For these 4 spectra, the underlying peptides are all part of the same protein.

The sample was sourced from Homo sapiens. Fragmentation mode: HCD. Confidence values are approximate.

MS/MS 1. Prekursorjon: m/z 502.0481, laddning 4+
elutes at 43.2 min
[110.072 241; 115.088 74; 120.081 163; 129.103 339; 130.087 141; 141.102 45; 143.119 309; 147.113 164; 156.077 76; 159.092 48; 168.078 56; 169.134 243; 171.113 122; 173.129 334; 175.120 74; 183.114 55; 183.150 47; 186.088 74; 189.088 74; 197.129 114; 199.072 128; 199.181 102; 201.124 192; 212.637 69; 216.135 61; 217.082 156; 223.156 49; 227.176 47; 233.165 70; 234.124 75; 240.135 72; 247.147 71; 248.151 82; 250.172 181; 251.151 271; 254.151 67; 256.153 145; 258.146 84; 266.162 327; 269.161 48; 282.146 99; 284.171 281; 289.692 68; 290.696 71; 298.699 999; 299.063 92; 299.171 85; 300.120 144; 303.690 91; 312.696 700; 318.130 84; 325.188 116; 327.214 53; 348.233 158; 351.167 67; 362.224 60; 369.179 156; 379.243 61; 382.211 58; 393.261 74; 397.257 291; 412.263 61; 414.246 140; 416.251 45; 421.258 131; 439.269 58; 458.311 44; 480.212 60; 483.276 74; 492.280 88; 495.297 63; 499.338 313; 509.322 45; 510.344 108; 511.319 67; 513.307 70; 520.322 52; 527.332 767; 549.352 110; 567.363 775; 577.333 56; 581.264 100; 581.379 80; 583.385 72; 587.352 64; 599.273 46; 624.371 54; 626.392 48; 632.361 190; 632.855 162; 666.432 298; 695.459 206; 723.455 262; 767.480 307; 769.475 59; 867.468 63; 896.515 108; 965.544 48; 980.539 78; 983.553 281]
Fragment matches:
ion	m/z
y1	147.113
y2	284.171
y3	397.257
y4	510.344
y5	567.363
y6	666.432
y7	767.480
y8	896.515
y9	983.553
y9++	492.280
y11++	577.333
y1-H2O	129.103
y1-NH3	130.087
y2-H2O	266.162
y3-H2O	379.243
y9-H2O	965.544
y9-H2O++	483.276
y12-H2O++	632.361
y12-NH3++	632.855
b2-NH3	183.114
internal GLS-H2O	240.135
internal GLS	258.146
internal QGL	299.171
internal SET-H2O	300.120
internal SET	318.130
internal PVQ	325.188
internal PVQG	382.211
internal GILH	421.258
internal PVQGL	495.297
Imm-H	110.072
Interpretation: KAKSLPVQGLSETVGILHK
Probability: 0.90
Runners-up: nothing close

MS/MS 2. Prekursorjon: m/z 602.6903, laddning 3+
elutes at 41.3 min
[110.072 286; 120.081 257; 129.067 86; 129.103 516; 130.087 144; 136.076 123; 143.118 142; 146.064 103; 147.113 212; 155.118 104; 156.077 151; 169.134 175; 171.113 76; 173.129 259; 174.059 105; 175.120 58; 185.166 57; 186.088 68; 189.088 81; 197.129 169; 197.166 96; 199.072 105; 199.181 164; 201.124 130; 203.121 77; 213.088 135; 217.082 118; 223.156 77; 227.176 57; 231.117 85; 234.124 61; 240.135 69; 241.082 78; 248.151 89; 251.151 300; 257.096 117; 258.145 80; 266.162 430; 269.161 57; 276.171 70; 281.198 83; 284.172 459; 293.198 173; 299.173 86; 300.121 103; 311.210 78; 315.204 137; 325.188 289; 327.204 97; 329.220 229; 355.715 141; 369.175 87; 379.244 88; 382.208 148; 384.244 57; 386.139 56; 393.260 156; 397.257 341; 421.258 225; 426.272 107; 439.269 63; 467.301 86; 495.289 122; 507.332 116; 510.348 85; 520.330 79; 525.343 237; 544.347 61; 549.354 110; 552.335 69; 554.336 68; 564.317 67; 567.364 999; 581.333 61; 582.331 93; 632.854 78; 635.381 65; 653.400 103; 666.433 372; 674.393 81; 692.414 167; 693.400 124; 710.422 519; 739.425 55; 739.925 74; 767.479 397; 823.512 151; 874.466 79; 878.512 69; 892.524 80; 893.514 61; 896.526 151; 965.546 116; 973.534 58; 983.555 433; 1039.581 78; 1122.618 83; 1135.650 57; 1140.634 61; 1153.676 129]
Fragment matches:
ion	m/z
y1	147.113
y2	284.172
y3	397.257
y5	567.364
y6	666.433
y7	767.479
y7++	384.244
y8	896.526
y9	983.555
y14++	739.425
b3	329.220
b4	426.272
b5	525.343
b6	653.400
b6++	327.204
b7	710.422
b7++	355.715
b8	823.512
b10	1039.581
b11	1140.634
y1-H2O	129.103
y1-NH3	130.087
y2-H2O	266.162
y3-H2O	379.244
y8-H2O	878.512
y9-H2O	965.546
y11-H2O	1135.650
y12-NH3++	632.854
b3-H2O	311.210
b5-H2O	507.332
b7-H2O	692.414
b7-NH3	693.400
b9-H2O	892.524
b9-NH3	893.514
b11-H2O	1122.618
internal GL-CO	143.118
internal PV-CO	169.134
internal GL	171.113
internal SL-CO	173.129
internal QG	186.088
internal SE-CO	189.088
internal PV	197.129
internal SE-H2O	199.072
internal IL-CO	199.181
internal SL	201.124
internal SE	217.082
internal LH-CO	223.156
internal IL	227.176
internal GLS-H2O	240.135
internal LH	251.151
internal GLS	258.145
internal QGL	299.173
internal PVQ	325.188
internal PVQG	382.208
internal GILH	421.258
internal PVQGLS	582.331
Imm-H	110.072
y14++ isotope	739.925
Interpretation: KSLPVQGLSETVGILHK
Probability: 0.99
Runners-up: nothing close

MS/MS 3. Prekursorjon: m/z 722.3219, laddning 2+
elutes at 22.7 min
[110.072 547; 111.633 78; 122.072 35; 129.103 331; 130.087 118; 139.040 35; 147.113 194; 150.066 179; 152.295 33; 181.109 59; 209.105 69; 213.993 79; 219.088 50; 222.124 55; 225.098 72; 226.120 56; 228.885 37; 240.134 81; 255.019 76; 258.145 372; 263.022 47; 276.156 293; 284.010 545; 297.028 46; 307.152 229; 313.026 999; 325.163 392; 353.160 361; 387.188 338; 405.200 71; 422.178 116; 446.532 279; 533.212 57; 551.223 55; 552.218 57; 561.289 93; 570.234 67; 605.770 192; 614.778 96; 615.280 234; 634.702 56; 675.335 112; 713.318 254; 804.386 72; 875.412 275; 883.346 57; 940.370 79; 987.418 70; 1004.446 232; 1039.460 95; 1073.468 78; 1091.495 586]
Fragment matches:
ion	m/z
y1	147.113
y2	276.156
y3	405.200
y5	561.289
y6	675.335
y7	804.386
y8	875.412
y9	1004.446
y10	1091.495
y11++	614.778
b4	353.160
b9	883.346
b10	940.370
b11	1039.460
y1-H2O	129.103
y1-NH3	130.087
y2-H2O	258.145
y3-H2O	387.188
y9-NH3	987.418
y10-H2O	1073.468
y11-H2O++	605.770
b5-H2O	422.178
b6-H2O	551.223
a4	325.163
parent-H2O++	713.318
internal AH-CO	181.109
internal AH	209.105
internal HS	225.098
Imm-H	110.072
Interpretation: GSAHSEAENGVEEK
Probability: 0.99
Runners-up: nothing close

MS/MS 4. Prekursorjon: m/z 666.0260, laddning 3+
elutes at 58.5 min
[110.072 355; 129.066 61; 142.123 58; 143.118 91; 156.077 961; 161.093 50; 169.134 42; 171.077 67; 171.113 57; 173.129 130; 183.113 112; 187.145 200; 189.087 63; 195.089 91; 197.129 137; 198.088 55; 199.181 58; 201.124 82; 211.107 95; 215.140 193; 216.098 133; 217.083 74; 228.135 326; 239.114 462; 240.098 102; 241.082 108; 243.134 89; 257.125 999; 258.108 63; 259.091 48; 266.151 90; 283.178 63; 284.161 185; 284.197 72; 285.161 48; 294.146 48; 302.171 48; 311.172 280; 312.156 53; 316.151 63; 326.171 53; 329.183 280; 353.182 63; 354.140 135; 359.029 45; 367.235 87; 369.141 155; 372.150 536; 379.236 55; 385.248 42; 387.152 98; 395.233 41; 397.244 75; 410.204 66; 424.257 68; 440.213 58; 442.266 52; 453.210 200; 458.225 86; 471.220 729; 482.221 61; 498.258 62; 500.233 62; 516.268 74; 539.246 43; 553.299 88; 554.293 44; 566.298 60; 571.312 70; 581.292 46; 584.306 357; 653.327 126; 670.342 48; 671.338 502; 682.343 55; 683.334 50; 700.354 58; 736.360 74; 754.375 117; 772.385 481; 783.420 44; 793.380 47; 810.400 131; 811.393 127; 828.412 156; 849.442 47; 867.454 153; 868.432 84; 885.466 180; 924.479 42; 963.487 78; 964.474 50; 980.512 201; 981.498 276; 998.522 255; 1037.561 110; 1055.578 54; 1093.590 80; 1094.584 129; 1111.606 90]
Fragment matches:
ion	m/z
y1	156.077
y2	257.125
y2++	129.066
y3	372.150
y4	471.220
y5	584.306
y6	671.338
y7	772.385
y8	885.466
y10	1055.578
b2	228.135
b3	329.183
b4	442.266
b5	571.312
b6	700.354
b7	828.412
b9	998.522
b10	1111.606
y2-H2O	239.114
y3-H2O	354.140
y4-H2O	453.210
y5-H2O	566.298
y6-H2O	653.327
y7-H2O	754.375
y8-H2O	867.454
y10-H2O	1037.561
b2-NH3	211.107
b3-H2O	311.172
b3-NH3	312.156
b4-H2O	424.257
b5-H2O	553.299
b6-H2O	682.343
b7-H2O	810.400
b7-NH3	811.393
b9-H2O	980.512
b9-NH3	981.498
b10-H2O	1093.590
b10-NH3	1094.584
internal LG-CO	143.118
internal TS-CO	161.093
internal TS-H2O	171.077
internal LG	171.113
internal SI-CO	173.129
internal SI-H2O	183.113
internal TL-CO	187.145
internal TS	189.087
internal TL-H2O	197.129
internal NT-H2O	198.088
internal SI	201.124
internal TL	215.140
internal NT	216.098
internal DT	217.083
internal EQ-H2O	240.098
internal EE-H2O	241.082
internal LE	243.134
internal EQ	258.108
internal EE	259.091
internal LTS-H2O	284.161
internal LGL	284.197
internal LTS	302.171
internal VDT	316.151
internal EEQ-H2O	369.141
internal GLLT	385.248
internal EEQ	387.152
internal NTLE	458.225
internal LEEQ	500.233
Imm-H	110.072
Interpretation: INTLEEQLGLLTSIVDTH
Probability: 0.99
Runners-up: nothing close

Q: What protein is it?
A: GRAM domain-containing protein 2B (GRAMD2B, Q96HH9).

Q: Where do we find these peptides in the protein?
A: GSAHSEAENGVEEK (25-38), KAKSLPVQGLSETVGILHK (316-334), KSLPVQGLSETVGILHK (318-334), INTLEEQLGLLTSIVDTH (368-385).

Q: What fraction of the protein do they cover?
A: 51 out of 432 residues (12%).